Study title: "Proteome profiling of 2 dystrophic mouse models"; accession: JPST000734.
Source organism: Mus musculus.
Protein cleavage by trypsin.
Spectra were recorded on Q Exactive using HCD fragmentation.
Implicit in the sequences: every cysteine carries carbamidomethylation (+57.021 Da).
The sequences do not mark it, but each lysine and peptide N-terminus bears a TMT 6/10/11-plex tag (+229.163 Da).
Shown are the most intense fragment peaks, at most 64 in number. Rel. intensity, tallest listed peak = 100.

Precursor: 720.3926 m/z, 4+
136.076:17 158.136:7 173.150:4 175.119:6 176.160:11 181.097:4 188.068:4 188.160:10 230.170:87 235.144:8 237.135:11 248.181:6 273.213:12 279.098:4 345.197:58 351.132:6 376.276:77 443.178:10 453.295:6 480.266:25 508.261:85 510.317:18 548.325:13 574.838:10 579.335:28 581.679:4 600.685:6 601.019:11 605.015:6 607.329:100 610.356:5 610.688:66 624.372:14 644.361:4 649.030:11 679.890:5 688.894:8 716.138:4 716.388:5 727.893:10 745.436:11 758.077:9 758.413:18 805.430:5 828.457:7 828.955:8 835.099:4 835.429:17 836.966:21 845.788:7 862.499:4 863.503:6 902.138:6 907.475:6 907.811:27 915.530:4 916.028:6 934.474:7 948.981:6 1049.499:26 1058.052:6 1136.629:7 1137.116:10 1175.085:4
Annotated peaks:
y1 376.28
y3 548.33
y4 2+ 453.30
y5 2+ 510.32
y6 2+ 574.84
y7 2+ 624.37
y8 2+ 688.89
y9 2+ 745.44
y11 3+ 581.68
y12 2+ 915.53
y12 3+ 610.69
y13 3+ 649.03
y16 3+ 758.08
b1 345.20
b2 508.26
b3 607.33
b5 805.43
b6 934.47
b7 1049.50
b18 3+ 835.10
y8-H2O 2+ 679.89
y11-NH3 2+ 863.50
a2 480.27
a3 579.34
parent-NH3 4+ 716.14
internal PTED 443.18
internal NKGD 644.36
Y immonium 136.08
intact tag 230.17
parent-NH3 4+ isotope 716.39
y16 3+ isotope 758.41
y12 2+ isotope 916.03
Best candidate: DYVPTEDSPRLEVENKGDK [secure, 99%]
Monoisotopic mass: 2877.5329 Da | Explained intensity: 74% | Bonds covered: 15 of 18 | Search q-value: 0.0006 | Protein: Myomesin-1 (Myom1, Q62234) | Protein positions: 1156-1174 | Observed mass: 2877.541 Da